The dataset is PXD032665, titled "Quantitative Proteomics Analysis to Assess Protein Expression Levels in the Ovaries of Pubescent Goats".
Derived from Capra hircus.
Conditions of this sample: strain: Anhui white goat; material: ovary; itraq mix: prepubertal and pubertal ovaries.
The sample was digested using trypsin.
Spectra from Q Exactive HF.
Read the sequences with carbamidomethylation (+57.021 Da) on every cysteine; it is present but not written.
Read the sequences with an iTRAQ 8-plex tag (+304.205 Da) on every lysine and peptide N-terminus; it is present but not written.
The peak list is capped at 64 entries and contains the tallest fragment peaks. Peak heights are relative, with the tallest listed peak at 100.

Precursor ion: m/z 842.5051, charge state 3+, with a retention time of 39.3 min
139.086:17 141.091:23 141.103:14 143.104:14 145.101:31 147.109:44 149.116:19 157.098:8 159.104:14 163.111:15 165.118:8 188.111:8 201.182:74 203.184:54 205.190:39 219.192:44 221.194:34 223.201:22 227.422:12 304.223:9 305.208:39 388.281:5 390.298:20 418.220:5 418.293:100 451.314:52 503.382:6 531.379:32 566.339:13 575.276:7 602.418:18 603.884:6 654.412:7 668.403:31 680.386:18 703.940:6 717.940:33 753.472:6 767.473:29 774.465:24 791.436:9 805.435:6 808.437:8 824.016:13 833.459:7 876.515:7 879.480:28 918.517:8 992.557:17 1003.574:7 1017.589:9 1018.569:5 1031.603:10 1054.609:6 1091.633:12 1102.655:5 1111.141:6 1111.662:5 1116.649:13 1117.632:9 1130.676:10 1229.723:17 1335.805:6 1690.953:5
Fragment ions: {"y1": 451.314, "y2": 566.339, "y3": 680.386, "y4": 808.437, "y5": 879.480, "y6": 992.557, "y7": 1091.633, "y14++": 1054.609, "b1": 418.293, "b2": 531.379, "b3": 602.418, "b5": 774.465, "b6++": 603.884, "b7": 1335.805, "b7++": 668.403, "b8++": 717.940, "b9++": 767.473, "b10++": 824.016, "a1": 390.298, "a2": 503.382}
Top candidate: IIAGDKEVVIAQNDK
Confidence: 99%
Bonds covered: 13 of 14 | Neutral mass: 2524.493 Da | Order taken from the database: G4-D5